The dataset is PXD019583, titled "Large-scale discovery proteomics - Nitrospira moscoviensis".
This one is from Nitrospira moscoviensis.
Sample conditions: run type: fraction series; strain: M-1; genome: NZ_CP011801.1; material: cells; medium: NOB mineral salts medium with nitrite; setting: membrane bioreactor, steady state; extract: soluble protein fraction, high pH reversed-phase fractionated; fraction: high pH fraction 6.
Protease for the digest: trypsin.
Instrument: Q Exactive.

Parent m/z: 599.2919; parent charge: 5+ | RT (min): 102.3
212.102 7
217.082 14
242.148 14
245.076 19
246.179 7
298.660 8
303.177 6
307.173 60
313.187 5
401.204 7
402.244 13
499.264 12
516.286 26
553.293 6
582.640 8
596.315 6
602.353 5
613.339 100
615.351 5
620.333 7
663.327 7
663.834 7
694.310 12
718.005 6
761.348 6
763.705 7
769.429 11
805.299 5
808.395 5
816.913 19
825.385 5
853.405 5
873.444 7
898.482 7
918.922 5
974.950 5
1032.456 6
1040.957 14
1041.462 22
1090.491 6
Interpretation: SIDEMKDADELIGHILYLEGVPNVQR with a calcium ion in place of two protons (+37.947 Da); the site is not settled
Posterior probability: 0.40
Not ruled out: none found
Neutral mass: 2991.423 Da
Fragment ions: 212.102 PN internal | 217.082 DE-CO internal | 245.076 DE internal | 298.660 y5-NH3 2+ | 303.177 y2 | 307.173 y5 2+ | 402.244 y3 | 499.264 y4-NH3 | 516.286 y4 | 582.640 y15 3+ | 596.315 y5-NH3 | 613.339 y5 | 620.333 y16 3+ | 663.327 y11 2+ | 663.834 y11 2+ isotope | 763.705 y20 3+ | 769.429 y7 | 808.395 y14-NH3 2+ | 816.913 y14 2+ | 825.385 b15-H2O 2+ | 873.444 y15 2+